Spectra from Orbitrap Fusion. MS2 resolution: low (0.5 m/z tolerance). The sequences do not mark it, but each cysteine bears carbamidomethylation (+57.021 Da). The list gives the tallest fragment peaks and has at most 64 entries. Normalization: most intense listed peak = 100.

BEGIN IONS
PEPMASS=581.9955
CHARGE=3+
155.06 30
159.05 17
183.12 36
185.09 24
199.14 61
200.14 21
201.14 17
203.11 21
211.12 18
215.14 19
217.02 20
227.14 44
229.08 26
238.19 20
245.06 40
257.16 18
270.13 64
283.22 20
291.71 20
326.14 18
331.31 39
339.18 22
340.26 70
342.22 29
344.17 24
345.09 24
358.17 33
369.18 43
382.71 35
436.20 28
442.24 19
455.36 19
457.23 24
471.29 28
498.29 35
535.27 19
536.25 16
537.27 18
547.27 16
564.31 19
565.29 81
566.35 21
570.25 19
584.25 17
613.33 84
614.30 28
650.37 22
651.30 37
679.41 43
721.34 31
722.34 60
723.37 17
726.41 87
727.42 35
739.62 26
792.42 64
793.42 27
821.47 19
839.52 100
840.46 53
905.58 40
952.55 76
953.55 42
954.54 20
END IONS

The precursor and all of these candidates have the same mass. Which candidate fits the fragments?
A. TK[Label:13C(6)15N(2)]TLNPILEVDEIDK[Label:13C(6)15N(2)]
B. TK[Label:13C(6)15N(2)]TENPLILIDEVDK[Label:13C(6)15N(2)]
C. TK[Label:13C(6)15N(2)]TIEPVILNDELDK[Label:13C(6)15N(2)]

(B)
Number of matched b and y ions: 8 for A, 17 for B and 5 for C.

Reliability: confident
Assigned peaks:
155.06	y1
238.19	b2
270.13	y2
291.71	b5^2
339.18	b3
340.26	b6^2
369.18	y3
498.29	y4
564.31	b5-H2O
565.29	b5-NH3
613.33	y5
614.30	y5+i
679.41	b6
726.41	y6
727.42	y6+i
792.42	b7
793.42	b7+i
839.52	y7
840.46	y7+i
905.58	b8
952.55	y8
953.55	y8+i